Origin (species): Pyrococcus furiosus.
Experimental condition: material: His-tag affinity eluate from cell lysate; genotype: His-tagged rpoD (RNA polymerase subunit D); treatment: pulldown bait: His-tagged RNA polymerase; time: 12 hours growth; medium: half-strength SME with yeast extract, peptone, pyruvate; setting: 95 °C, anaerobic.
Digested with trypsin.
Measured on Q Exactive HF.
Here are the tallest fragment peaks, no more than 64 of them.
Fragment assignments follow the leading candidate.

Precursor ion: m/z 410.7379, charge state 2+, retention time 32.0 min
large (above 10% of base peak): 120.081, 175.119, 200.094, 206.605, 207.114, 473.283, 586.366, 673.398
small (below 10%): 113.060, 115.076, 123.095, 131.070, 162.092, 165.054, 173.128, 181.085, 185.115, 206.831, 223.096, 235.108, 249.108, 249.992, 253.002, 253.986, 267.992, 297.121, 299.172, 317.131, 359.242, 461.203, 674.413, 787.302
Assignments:
120.081  imm. F
175.119  y1
207.114  a2
235.108  b2
299.172  internal-INA
359.242  y3
473.283  y4
586.366  y5
673.398  y6
Sequence: FSINALR
Match probability: 0.99
Modifications: none | Matched intensity: 58% | Protein's organism: Pyrococcus furiosus | Observed mass: 819.461 Da